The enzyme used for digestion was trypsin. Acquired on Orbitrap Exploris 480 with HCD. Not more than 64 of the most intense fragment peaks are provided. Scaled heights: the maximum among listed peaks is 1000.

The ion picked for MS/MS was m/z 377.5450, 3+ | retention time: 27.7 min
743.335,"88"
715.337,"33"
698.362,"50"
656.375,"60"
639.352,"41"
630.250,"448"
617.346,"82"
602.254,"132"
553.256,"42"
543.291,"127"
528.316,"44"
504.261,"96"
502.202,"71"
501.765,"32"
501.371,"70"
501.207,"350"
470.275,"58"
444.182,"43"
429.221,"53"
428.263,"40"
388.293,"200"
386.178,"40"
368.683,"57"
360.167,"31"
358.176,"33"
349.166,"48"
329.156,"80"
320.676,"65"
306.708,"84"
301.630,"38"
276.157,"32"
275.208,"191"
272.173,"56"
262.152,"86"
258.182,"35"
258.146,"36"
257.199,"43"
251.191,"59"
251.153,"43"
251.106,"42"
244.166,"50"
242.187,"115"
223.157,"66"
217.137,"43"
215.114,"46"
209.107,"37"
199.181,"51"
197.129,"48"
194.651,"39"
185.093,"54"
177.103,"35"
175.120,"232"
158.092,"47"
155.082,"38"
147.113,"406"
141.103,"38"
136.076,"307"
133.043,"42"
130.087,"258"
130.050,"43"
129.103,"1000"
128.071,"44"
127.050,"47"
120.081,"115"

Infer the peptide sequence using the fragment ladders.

Precursor: m/z 377.5450; charge: 3+; neutral mass: 1129.613 Da.

Reading the y ions from the C-terminus, with water plus a proton (19.018) as the start:
y1 147.113: +128.095 = K
y2 275.208: +128.095 = K
y3 388.293: +113.085 = L/I
y4 501.371: +113.078 = L/I
Step from the last y ion to MH+: 629.25 = a gap of unknown composition

Beginning at a proton (1.007), read the b ions from the N-terminus:
b(n) 329.156: +328.149 = a gap of unknown composition
b(n) 386.178: +57.022 = G
b(n) 501.207: +115.029 = D
b(n) 630.250: +129.043 = E
b(n) 743.335: +113.085 = L/I
Whole peptide (MH+, less water) minus the last b ion: 369.27 = a gap of unknown composition

So far the sequence reads [328.149]GDELLKK, with masses in place of the unread parts. Leu and Ile weigh the same, so both are written L.

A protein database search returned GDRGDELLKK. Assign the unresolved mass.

- GDR: calculated 328.150, observed 328.149
The whole peptide comes to 1129.609 Da, against 1129.613 measured.

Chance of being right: 99%
Explained peaks: 129.103 y1-H2O, 130.087 y1-NH3, 147.113 y1, 194.651 y3^2+, 251.106 b5^2+, 251.191 y4^2+, 257.199 y2-H2O, 258.182 y2-NH3, 275.208 y2, 306.708 y5-H2O^2+, 329.156 b3, 386.178 b4, 388.293 y3, 444.182 int. DRGD, 501.207 b5, 501.371 y4, 602.254 a6, 630.250 b6, 715.337 a7, 743.335 b7